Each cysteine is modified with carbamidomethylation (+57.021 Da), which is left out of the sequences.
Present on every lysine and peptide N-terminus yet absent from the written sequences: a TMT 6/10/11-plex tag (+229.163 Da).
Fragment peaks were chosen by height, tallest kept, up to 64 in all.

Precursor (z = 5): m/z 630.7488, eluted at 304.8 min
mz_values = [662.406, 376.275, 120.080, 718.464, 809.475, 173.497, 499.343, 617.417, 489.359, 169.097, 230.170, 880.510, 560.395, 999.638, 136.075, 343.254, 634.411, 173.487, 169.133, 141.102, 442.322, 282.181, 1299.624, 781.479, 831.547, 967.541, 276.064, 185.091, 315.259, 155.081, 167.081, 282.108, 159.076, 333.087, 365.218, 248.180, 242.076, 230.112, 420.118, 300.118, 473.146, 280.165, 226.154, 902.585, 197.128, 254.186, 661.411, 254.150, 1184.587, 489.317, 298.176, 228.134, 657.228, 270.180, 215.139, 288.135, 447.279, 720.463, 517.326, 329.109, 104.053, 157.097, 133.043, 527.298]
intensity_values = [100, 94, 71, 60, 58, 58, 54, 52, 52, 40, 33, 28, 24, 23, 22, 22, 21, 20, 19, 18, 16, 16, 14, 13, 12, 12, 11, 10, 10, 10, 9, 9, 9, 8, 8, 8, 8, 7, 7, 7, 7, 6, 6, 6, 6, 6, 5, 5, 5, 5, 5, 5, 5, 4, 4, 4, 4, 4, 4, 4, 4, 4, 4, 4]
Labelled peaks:
- 376.275: y1
- 489.359: y2
- 560.395: y3
- 617.417: y4
- 718.464: y5
- 831.547: y6
- 902.585: y7
- 999.638: y8
- 343.254: b1
- 442.322: b2
- 499.343: b3
- 662.406: b4
- 809.475: b5
- 880.510: b6
- 967.541: b7
- 1184.587: b9
- 1299.624: b10
- 315.259: a1
- 634.411: a4
- 781.479: a5
- 141.102: internal-PA-CO
- 155.081: internal-GP
- 157.097: internal-VG
- 159.076: internal-AS
- 167.081: internal-PS-H2O
- 169.097: internal-PA
- 169.133: internal-PV-CO
- 185.091: internal-PS
- 197.128: internal-PV
- 215.139: internal-IT
- 228.134: internal-GIG
- 230.112: internal-TGA
- 254.150: internal-GPV
- 276.064: internal-CD
- 280.165: internal-PSI-H2O
- 282.108: internal-DPS-H2O
- 282.181: internal-PAI
- 298.176: internal-PSI
- 300.118: internal-DPS
- 333.087: internal-GCD
- 365.218: internal-PVPA
- 420.118: internal-SGCD
- 104.053: immonium M
- 120.080: immonium F
- 133.043: immonium C(cam)
- 136.075: immonium Y
- 230.170: intact tag
Potential peptides:
* IVGYFASGCDPSIMGIGPVPAITGALK | near certain, 99%
Molecular formula: C138[13C]8H235N31[15N]2O39S2; Calculated monoisotopic mass: 3148.7070 Da; Mass error: +0.2 ppm; Protein match: Acetyl-CoA acyltransferase 2 (ACAA2, A0A8D0NUH5); Position in protein: 279-305; Precursor neutral mass: 3148.708 Da; Order not fixed by the main ion series: G8-C9, P11-V19

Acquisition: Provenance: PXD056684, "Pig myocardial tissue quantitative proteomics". Taxon: Sus scrofa domesticus. Sample details: strain: Large White; material: myocardial tissue. The digest was prepared with trypsin. Setup: Orbitrap Fusion, HCD.